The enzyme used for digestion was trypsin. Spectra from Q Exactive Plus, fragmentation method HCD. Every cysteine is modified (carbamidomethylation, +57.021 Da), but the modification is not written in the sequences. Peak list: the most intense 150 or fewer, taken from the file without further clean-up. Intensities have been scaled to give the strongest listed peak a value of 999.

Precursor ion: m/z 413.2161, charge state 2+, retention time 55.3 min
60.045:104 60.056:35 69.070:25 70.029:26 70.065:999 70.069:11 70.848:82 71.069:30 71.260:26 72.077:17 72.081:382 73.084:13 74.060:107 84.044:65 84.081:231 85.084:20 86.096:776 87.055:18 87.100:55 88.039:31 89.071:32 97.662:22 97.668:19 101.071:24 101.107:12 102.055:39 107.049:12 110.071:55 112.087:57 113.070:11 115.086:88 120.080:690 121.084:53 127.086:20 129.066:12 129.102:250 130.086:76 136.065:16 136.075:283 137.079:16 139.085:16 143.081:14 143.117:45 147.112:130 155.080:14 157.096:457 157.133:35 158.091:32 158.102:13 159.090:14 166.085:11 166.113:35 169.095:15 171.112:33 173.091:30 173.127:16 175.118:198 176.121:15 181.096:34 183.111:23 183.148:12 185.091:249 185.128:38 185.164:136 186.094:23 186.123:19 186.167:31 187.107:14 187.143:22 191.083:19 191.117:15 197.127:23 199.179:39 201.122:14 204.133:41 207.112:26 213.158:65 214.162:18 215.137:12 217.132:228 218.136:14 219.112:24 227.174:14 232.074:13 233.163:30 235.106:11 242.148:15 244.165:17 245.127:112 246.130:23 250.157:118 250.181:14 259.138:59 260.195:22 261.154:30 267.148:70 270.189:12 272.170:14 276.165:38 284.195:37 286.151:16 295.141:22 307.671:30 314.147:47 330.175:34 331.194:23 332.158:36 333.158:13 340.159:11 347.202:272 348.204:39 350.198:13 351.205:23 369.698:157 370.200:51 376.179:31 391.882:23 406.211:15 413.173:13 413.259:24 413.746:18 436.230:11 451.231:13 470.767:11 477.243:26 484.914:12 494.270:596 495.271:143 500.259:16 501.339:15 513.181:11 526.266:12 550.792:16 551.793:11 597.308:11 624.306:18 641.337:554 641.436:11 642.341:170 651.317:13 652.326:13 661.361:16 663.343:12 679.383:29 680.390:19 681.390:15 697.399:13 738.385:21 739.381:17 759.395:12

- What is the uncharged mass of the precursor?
  824.418 Da. Working: subtract the proton mass 1.00728 from the m/z, then multiply by 2.

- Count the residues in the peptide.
  Its length is 7 residues.

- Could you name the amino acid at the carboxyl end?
  Arginine, R.

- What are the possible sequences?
  SPFFATR (99%)

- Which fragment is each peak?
  - a1, 60.05
- immonium P, 70.07
- immonium P isotope, 71.07
- immonium T, 74.06
- immonium R-NH3, 112.09
- immonium F, 120.08
- immonium F isotope, 121.08
- int(AT-H2O), 155.08
- a2, 157.10
- y1-NH3, 158.09
- int(AT), 173.09
- y1, 175.12
- y1 isotope, 176.12
- b2, 185.09
- b2 isotope, 186.09
- int(FA-CO), 191.12
- int(PF-CO), 217.13
- int(PF-CO) isotope, 218.14
- int(FA), 219.11
- int(PF), 245.13
- int(PF) isotope, 246.13
- y2-NH3, 259.14
- int(FF-CO), 267.15
- y2, 276.17
- int(FF), 295.14
- b3-H2O, 314.15
- y3-NH3, 330.18
- b3, 332.16
- b3 isotope, 333.16
- y3, 347.20
- y3 isotope, 348.20
- y6++, 369.70
- y6++ isotope, 370.20
- y4-NH3, 477.24
- y4, 494.27
- y4 isotope, 495.27
- y5-NH3, 624.31
- y5, 641.34
- y5 isotope, 642.34
- b6, 651.32
- y6, 738.39
- y6 isotope, 739.38

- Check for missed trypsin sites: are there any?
  Count: 0.

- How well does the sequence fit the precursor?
  Since the calculated m/z is 413.2163, the error works out to -0.5 ppm.

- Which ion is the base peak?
  m/z 70.065 is identified as immonium P, representing the immonium ion of proline.